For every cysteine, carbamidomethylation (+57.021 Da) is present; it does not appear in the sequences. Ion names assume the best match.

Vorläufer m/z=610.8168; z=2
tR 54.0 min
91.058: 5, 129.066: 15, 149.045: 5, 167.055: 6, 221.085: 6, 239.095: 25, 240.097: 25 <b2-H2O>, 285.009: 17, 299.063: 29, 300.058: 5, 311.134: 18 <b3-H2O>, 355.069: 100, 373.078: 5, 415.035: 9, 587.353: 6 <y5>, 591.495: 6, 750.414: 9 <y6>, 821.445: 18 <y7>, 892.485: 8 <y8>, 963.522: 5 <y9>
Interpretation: EQAAAYVNNIK, 0.99
Calculated monoisotopic mass: 1219.6197 Da
Precursor error: -0.5 ppm
Cleavages seen: 5 of 10
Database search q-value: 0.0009
Protein: Exportin-T (CHLRE_12g496200v5, A0A2K3D3L2)
Protein's organism: Chlamydomonas reinhardtii
Observed mass: 1219.619 Da
Residues whose order the peaks leave open: E1-Q2, V7-K11

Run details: The biological source of the sample is Chlamydomonas reinhardtii. Conditions of this sample: material: soluble secretome of mating gametes; extract: SDS-PAGE gel slice, tryptic digest. Proteins were cut into peptides with trypsin. The spectra were recorded on Orbitrap Fusion.